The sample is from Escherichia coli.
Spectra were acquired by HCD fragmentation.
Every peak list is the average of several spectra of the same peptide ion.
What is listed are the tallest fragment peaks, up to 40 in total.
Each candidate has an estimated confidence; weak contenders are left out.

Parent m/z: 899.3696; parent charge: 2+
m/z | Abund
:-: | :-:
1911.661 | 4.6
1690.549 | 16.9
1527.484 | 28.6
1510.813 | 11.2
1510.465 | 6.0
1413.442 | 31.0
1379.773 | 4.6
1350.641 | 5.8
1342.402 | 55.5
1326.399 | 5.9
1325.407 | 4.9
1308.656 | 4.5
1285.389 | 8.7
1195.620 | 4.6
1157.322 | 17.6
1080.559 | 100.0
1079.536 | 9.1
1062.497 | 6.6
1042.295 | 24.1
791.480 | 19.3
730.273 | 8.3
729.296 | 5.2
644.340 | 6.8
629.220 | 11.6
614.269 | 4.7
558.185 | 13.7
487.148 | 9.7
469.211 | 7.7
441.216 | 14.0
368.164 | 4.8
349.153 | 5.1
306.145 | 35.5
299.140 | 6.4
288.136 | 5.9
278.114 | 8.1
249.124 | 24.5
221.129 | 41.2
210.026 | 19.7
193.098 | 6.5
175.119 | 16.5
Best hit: TFGYYNAGQDC[+57.0215]TAACR, 0.90
Modifications: carbamidomethylation on C11; Formula: C75H108N22O26S2; Backbone bonds with an ion: 4 of 15; Organism: Escherichia coli; Residues the ladder does not order: T1-F2, Y5-C15
Marked peaks: 175.119 y1; 221.129 a2; 249.124 b2; 288.136 b3-H2O; 306.145 b3; 349.153 int YNA; 368.164 int FGY; 441.216 a4; 469.211 b4; 729.296 b6-NH3